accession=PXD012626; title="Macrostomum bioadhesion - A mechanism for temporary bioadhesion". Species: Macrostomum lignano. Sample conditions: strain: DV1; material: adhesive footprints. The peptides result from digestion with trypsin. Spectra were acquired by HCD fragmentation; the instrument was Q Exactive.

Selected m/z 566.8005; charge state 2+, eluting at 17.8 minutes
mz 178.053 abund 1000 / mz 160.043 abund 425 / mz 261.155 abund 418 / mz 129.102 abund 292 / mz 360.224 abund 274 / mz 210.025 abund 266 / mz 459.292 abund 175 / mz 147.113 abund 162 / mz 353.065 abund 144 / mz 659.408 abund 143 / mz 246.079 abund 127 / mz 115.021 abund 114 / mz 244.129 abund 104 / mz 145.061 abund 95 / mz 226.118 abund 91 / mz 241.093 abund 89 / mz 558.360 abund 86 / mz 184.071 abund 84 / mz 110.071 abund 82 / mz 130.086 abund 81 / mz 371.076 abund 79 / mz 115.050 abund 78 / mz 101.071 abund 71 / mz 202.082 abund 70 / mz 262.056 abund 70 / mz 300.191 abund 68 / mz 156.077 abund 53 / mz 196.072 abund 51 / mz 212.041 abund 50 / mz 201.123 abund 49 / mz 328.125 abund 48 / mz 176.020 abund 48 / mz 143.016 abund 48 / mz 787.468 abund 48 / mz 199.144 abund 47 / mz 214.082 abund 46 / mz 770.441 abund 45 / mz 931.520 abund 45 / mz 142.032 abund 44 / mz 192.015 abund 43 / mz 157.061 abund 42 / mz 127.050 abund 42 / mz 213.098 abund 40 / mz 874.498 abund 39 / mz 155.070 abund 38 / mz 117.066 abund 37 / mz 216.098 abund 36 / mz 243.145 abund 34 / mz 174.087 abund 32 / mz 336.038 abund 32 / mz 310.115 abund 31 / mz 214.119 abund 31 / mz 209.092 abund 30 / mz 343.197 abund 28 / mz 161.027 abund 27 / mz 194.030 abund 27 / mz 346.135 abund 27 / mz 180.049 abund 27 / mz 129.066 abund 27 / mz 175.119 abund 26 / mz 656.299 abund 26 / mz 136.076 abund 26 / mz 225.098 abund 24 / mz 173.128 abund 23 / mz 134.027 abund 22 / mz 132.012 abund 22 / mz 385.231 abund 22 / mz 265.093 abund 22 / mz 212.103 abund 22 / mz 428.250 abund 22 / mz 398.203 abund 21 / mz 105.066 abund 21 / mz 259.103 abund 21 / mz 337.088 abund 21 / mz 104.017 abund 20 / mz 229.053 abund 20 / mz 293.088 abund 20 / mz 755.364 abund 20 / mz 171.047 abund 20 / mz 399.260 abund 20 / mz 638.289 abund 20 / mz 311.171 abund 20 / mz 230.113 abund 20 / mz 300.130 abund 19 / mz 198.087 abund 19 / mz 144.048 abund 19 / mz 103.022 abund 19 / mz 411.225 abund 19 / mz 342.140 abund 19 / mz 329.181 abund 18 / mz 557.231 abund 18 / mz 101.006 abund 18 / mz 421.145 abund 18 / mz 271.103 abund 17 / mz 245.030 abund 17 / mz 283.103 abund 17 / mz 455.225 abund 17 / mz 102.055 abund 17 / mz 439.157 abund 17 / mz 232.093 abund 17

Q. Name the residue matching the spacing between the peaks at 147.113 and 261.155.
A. Observed 114.042, residue mass 114.043, matched to asparagine (N).

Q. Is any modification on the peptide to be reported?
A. No, there is none to report.

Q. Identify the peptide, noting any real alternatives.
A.
* GGSGSQTVVVNK: 99%

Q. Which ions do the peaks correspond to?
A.
261.155: y2
129.102: y1-18
360.224: y3
459.292: y4
147.113: y1
659.408: y6
244.129: y2-17
241.093: b4-18
558.360: y5
184.071: b3-18
130.086: y1-17
115.050: b2
101.071: immonium Q
202.082: b3
300.191: int. TVV
328.125: b5-18
787.468: y7
214.082: int. SGS-18
770.441: y7-17
931.520: y9
874.498: y8
243.145: y2-18
174.087: a3
343.197: y3-17
346.135: b5
656.299: b8-18
385.231: y7-18^2
428.250: int. QTVV
259.103: b4
755.364: b9-18
399.260: int. TVVV
311.171: int. QTV-18
329.181: int. QTV
557.231: b7-18
232.093: int. SGS

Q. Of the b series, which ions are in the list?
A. b2, b3, b4 and b5.